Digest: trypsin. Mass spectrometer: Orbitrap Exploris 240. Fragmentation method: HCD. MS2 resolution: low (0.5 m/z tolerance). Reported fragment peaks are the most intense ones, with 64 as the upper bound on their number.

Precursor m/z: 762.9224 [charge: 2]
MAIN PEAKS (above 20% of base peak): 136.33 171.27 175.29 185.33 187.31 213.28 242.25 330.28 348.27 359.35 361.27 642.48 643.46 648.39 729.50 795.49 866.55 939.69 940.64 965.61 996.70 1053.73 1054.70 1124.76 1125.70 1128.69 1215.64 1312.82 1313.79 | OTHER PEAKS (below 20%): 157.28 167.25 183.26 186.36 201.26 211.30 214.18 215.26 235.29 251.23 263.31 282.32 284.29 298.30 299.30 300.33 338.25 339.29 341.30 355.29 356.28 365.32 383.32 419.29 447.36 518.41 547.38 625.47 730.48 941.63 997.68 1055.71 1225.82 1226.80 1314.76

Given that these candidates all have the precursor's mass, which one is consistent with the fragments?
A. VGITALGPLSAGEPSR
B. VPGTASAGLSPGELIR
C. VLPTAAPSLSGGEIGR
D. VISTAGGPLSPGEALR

Chosen: D (VISTAGGPLSPGEALR).

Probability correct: 0.99
Assignments: 185.33 -> a2; 1053.73 -> y11; 1312.82 -> y14; 642.48 -> y6; 1054.70 -> y11 isotope; 939.69 -> y9; 213.28 -> b2; 729.50 -> y7; 1124.76 -> y12; 1313.79 -> y14 isotope; 175.29 -> y1; 996.70 -> y10; 940.64 -> y9 isotope; 643.46 -> y6 isotope; 359.35 -> y3; 1125.70 -> y12 isotope; 997.68 -> y10 isotope; 157.28 -> y1-18; 730.48 -> y7 isotope; 1225.82 -> y13; 300.33 -> b3; 282.32 -> b3-18; 383.32 -> b4-18; 625.47 -> y6-17; 1226.80 -> y13 isotope; 341.30 -> y3-18